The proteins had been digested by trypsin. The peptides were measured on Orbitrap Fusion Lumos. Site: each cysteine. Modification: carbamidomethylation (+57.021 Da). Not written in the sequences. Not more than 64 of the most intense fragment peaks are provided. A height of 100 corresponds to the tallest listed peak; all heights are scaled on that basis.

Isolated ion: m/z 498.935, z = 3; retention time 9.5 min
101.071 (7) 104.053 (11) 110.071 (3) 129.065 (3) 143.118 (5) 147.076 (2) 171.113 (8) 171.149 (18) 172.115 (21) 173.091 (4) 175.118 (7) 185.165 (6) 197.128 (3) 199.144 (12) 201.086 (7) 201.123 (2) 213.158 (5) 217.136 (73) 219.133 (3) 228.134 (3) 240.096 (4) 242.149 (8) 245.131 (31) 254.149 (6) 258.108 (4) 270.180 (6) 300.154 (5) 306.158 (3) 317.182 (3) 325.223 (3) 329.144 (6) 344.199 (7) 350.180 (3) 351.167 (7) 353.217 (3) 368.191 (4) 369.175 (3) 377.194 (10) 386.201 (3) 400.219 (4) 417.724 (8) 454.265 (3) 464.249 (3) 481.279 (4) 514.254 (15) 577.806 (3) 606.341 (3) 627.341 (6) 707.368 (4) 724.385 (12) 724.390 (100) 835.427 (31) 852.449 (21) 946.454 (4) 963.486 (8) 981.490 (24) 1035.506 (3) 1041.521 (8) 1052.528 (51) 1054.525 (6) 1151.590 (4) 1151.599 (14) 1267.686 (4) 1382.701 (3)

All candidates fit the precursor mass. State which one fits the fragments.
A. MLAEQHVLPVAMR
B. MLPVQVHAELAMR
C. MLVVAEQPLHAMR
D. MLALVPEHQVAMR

The answer is C. How many b and y ions match? 4 for A, 4 for B, 12 for C and 4 for D.

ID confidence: very strong
Fragment matches:
m/z 175.118: y1 +R
m/z 306.158: y2 +M
m/z 377.194: y3 +A
m/z 514.254: y4 +H
m/z 627.341: y5 +L
m/z 724.390: y6 +P
m/z 852.449: y7 +Q
m/z 981.490: y8 +E
m/z 1052.528: y9 +A
m/z 1151.599: y10 +V
m/z 245.131: b2 +ML
m/z 344.199: b3 +V
m/z 707.368: y6-17
m/z 835.427: y7-17
m/z 963.486: y8-18
m/z 1035.506: y9-17
m/z 217.136: a2
m/z 143.118: internal-VA-28
m/z 171.113: internal-VA
m/z 171.149: internal-VV-28
m/z 173.091: internal-AE-28
m/z 185.165: internal-LV-28
m/z 199.144: internal-VV
m/z 201.086: internal-AE
m/z 213.158: internal-LV
m/z 240.096: internal-EQ-18
m/z 258.108: internal-EQ
m/z 270.180: internal-VVA
m/z 300.154: internal-VAE
m/z 329.144: internal-AEQ
m/z 101.071: imm Q
m/z 104.053: imm M
m/z 110.071: imm H